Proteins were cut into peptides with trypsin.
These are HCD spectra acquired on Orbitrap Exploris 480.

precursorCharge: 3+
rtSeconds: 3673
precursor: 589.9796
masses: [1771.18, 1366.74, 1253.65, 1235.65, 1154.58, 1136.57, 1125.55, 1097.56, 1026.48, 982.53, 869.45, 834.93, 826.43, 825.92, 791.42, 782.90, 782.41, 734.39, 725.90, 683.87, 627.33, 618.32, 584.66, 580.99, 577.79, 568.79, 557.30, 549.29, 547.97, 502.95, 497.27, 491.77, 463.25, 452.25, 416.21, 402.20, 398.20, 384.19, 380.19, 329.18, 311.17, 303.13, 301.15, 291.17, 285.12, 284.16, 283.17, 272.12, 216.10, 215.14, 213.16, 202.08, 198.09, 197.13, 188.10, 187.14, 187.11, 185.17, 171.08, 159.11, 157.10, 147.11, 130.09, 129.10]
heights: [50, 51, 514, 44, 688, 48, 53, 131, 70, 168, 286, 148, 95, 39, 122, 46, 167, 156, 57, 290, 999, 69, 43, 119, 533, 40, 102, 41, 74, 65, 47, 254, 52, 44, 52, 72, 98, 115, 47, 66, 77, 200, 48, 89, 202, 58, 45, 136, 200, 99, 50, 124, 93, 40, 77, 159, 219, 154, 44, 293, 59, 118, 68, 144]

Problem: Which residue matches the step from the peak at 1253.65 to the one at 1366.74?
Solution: gap=113.09; residue=leucine or isoleucine (L/I); residue mass=113.08

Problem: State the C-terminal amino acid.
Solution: The residue is lysine (K).

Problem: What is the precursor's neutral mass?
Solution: Mass (neutral) 1766.917 Da, computed as (m/z − 1.00728) × 3.

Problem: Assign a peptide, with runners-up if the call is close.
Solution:
1) VSNTIVGDLSYRTAGSK	0.99

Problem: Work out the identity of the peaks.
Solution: 147.11 is y1, 291.17 is y3, 463.25 is y5, 782.41 is y7, 869.45 is y8, 982.53 is y9, 491.77 is y9++, 1097.56 is y10, 549.29 is y10++, 1154.58 is y11, 577.79 is y11++, 1253.65 is y12, 627.33 is y12++, 1366.74 is y13, 683.87 is y13++, 734.39 is y14++, 791.42 is y15++, 834.93 is y16++, 187.11 is b2, 301.15 is b3, 402.20 is b4, 129.10 is y1-H2O, 130.09 is y1-NH3, 1136.57 is y11-H2O, 568.79 is y11-H2O++, 1235.65 is y12-H2O, 618.32 is y12-H2O++, 782.90 is y15-NH3++, 825.92 is y16-H2O++, 384.19 is b4-H2O, 497.27 is b5-H2O, 159.11 is a2, 157.10 is internal-VG, 185.17 is internal-IV-CO, 187.14 is internal-TI-CO, 188.10 is internal-NT-CO, 197.13 is internal-TI-H2O, 198.09 is internal-NT-H2O, 202.08 is internal-SN, 213.16 is internal-IV, 215.14 is internal-TI, 216.10 is internal-NT, 272.12 is internal-VGD, 285.12 is internal-SNT-H2O, 303.13 is internal-SNT, 311.17 is internal-NTI-H2O, 329.18 is internal-NTI, 416.21 is internal-SNTI

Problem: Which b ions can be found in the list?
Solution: b2, b3 and b4.